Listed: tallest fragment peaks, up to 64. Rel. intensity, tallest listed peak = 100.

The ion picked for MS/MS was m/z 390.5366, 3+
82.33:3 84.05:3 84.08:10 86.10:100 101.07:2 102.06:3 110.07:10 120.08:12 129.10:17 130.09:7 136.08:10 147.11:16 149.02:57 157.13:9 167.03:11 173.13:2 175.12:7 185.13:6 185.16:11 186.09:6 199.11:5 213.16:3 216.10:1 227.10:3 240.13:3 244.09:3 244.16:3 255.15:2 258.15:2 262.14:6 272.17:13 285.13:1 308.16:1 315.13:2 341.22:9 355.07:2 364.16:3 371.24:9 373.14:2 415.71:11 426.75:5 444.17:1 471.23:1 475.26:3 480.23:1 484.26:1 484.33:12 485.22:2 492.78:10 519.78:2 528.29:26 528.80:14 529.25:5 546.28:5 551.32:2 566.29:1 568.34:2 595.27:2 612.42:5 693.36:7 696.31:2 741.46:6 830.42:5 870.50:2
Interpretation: IPEHFANVDK (prob. 0.99)
Modifications: none
Monoisotopic mass: 1168.5877 Da
Precursor error: +0.3 ppm
Measured neutral mass: 1168.588 Da
Order not shown by the fragments: I1-P2, N7-V8
Identified fragments:
84.05: imm E-H2O
84.08: imm K-NH3
86.10: imm L/I
102.06: imm E
110.07: imm H
120.08: imm F
129.10: y1-H2O
130.09: y1-NH3
147.11: y1
262.14: y2
364.16: int. PEH
415.71: y7++
471.23: y8-H2O++
475.26: y4
480.23: y8++
529.25: y5-NH3
546.28: y5
693.36: y6
696.31: int. PEHFAN
830.42: y7
Likely interfering peptide: IANEEKLVPR (3+), giving y1 175.12, b2 185.13, y2 272.17, y3 371.24, y4 484.33, y6 741.46, y7 870.50

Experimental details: Cleavage enzyme: trypsin.